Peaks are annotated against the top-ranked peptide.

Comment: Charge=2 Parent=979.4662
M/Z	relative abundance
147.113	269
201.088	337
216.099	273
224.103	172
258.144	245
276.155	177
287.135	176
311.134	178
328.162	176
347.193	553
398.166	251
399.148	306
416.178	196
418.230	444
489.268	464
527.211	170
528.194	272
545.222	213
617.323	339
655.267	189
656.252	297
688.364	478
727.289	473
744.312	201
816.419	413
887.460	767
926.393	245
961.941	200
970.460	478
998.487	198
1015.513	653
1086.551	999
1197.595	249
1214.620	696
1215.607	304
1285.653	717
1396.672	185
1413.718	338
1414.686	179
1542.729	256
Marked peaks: 147.113 [y1], 276.155 [y2], 347.193 [y3], 418.230 [y4], 489.268 [y5], 617.323 [y6], 688.364 [y7], 816.419 [y8], 887.460 [y9], 1015.513 [y10], 1086.551 [y11], 1214.620 [y12], 1285.653 [y13], 1413.718 [y14], 1542.729 [y15], 216.099 [b2], 287.135 [b3], 416.178 [b4], 545.222 [b5], 744.312 [b7], 258.144 [y2-H2O], 998.487 [y10-NH3], 1197.595 [y12-NH3], 1396.672 [y14-NH3], 398.166 [b4-H2O], 399.148 [b4-NH3], 527.211 [b5-H2O], 528.194 [b5-NH3], 655.267 [b6-H2O], 656.252 [b6-NH3], 727.289 [b7-NH3], 926.393 [b9-NH3], 970.460 [prec-H2O++], 201.088 [AE internal], 328.162 [QAQ internal]
Peptide call: QSAEEQAQAQAQAQAAAEK
Confidence in the match: 99%
PTMs: none; Chemical formula: C78H128N26O33; Monoisotopic mass: 1956.9137 Da; Precursor mass error: +2.1 ppm; Bond coverage: 17 of 18; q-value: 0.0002; From protein: Plectin (Plec, Q9QXS1); Species: Mus musculus; Observed mass: 1956.918 Da; Residues the ladder does not order: Q1-S2

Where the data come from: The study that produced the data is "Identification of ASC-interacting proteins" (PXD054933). The specimen is from Mus musculus. Recorded for this sample: material: bone marrow-derived macrophages; genotype: wild type; treatment: LPS plus ATP; dose: LPS 500 ng/mL, ATP 5 mM; extract: anti-ASC immunoprecipitation. Digestion was done with trypsin. Fragmentation by HCD; spectra measured on Q Exactive HF.